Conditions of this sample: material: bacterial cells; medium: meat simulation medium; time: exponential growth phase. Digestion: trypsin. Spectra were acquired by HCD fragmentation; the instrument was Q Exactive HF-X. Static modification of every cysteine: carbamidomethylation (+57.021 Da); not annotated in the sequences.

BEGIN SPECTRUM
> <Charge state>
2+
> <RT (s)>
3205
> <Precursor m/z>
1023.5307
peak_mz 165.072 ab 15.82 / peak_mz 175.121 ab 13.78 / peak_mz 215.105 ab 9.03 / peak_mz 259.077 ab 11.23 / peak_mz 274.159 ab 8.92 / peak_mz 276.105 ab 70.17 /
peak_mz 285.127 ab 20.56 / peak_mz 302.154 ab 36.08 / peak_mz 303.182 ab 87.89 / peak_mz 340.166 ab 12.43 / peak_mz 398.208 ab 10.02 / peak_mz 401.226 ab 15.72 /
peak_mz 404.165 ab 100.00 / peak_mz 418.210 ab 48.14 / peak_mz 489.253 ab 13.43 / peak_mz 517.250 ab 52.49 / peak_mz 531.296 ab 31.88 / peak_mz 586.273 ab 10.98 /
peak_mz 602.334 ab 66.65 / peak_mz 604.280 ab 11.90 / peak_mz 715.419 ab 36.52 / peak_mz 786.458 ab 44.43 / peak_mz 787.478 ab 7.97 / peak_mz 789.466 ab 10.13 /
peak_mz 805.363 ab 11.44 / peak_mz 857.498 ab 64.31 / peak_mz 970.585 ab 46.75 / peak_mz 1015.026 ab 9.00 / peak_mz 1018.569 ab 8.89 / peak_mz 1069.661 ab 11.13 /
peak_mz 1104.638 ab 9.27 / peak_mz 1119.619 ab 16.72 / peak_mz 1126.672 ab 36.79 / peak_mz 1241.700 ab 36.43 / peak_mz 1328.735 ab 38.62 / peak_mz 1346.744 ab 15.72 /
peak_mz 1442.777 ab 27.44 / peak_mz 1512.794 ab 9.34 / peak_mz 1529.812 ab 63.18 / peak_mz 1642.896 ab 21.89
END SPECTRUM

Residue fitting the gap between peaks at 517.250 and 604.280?
Observed difference: 87.030. Matching residue: serine (S). Residue mass: 87.032.

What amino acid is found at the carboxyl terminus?
The residue is arginine (R).

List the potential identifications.
M(ox)QQLSNSN(deam)GVIAALAIDQR
Confidence: 0.99

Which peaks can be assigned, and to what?
175.121: y1+, 259.077: b2-NH3+, 276.105: b2+, 303.182: y2+, 340.166: b3-CH4SO+, 404.165: b3+, 418.210: y3+, 489.253: a4+, 517.250: b4+, 531.296: y4+, 586.273: b5-H2O+, 602.334: y5+, 604.280: b5+, 715.419: y6+, 786.458: y7+, 805.363: b7+, 857.498: y8+, 970.585: y9+, 1015.026: precursor-NH3++, 1126.672: y11+, 1241.700: y12+, 1328.735: y13+, 1442.777: y14+, 1512.794: y15-NH3+, 1529.812: y15+, 1642.896: y16+

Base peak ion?
The ion b3+ accounts for m/z 404.165: the first 3 residues (MQQ), charge 1+.

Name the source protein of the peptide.
Tagatose 1,6-diphosphate aldolase (lacD, A0AAW9JLI2, Carnobacterium maltaromaticum), residues 14 to 32.

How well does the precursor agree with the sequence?
Calculation gives m/z 1023.5179, hence an error of +12.6 ppm.